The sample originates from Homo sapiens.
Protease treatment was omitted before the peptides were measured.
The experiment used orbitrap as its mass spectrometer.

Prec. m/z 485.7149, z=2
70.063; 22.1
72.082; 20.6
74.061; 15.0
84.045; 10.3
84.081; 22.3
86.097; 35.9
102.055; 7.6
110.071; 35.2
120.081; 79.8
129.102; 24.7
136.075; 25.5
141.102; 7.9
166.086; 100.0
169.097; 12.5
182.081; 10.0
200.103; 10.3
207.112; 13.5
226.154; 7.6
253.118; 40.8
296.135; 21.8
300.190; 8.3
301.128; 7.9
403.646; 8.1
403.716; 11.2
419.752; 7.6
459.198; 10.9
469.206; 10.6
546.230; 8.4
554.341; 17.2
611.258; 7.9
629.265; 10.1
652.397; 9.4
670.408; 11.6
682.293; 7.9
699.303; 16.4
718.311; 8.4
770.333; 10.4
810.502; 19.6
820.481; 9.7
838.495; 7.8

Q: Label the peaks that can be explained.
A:
m/z 166.086: y1 +F
m/z 253.118: y2 +S
m/z 296.135: b3 +GTH
m/z 459.198: b4 +Y
m/z 546.230: b5 +S
m/z 718.311: b7 +TA
m/z 629.265: b6-H2O
m/z 301.128: HY internal
m/z 74.061: imm. T
m/z 110.071: imm. H
m/z 120.081: imm. F
m/z 136.075: imm. Y

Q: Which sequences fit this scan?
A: GTHYSTASF, probability 98%

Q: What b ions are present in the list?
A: b3, b4, b5 and b7.

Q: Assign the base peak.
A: m/z 166.086 is assigned as y1, that is, the last residue (F), charge 1+.

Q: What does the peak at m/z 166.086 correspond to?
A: The signal at m/z 166.086 is annotated y1: the last residue (F), charge 1+.

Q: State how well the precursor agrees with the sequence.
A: Theoretical m/z = 485.7169, thus error = -4.1 ppm.